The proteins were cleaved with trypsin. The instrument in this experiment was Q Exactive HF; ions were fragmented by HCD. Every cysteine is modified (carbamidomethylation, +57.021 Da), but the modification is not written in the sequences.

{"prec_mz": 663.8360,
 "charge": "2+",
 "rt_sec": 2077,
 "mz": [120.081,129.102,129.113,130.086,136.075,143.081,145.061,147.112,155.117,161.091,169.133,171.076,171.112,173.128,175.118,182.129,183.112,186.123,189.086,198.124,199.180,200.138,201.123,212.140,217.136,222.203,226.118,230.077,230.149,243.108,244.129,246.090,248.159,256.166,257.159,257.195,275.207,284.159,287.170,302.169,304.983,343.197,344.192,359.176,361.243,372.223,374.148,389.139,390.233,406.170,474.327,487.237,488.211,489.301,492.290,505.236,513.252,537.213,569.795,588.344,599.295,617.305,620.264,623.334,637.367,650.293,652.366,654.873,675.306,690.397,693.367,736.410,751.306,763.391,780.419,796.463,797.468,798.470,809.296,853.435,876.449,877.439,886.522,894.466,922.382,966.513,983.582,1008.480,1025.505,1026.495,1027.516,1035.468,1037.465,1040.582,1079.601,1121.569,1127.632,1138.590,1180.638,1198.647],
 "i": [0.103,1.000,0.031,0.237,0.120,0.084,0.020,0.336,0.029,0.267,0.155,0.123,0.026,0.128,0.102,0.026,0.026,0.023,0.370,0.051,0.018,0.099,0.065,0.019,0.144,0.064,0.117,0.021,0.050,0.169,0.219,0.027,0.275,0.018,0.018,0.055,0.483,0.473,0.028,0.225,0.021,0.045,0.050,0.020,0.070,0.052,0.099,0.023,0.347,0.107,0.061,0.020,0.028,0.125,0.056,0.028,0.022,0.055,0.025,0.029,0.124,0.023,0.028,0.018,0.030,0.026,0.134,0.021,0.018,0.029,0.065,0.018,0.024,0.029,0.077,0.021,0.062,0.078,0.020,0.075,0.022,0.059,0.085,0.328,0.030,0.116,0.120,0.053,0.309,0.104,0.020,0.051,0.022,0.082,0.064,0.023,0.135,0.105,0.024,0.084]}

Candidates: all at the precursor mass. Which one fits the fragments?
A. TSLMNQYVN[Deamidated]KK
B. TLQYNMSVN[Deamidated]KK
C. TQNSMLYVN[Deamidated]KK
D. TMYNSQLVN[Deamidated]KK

Answer A: TSLMNQYVN[Deamidated]KK. b and y ions that find a matching peak: 14 for A, 5 for B, 6 for C and 4 for D.

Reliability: confident, 99%
Marked peaks: 129.10 y1-H2O, 130.09 y1-NH3, 136.08 Y immonium, 147.11 y1, 161.09 a2, 171.08 b2-H2O, 173.13 int(SL-CO), 183.11 int(SL-H2O), 189.09 b2, 201.12 int(SL), 243.11 int(NQ), 244.13 int(N[Deamidated]K), 246.09 int(MN), 257.20 y2-H2O, 275.21 y2, 284.16 b3-H2O, 302.17 b3, 343.20 int(VN[Deamidated]K), 359.18 int(LMN), 372.22 y3-H2O, 374.15 int(MNQ), 390.23 y3, 406.17 int(NQY), 489.30 y4, 505.24 int(NQYV), 513.25 y8^2, 537.21 int(MNQY), 569.80 y9^2, 652.37 y5, 675.31 b6, 763.39 y6-NH3, 780.42 y6, 877.44 y7-NH3, 894.47 y7, 1008.48 y8-NH3, 1025.51 y8, 1121.57 y9-NH3, 1138.59 y9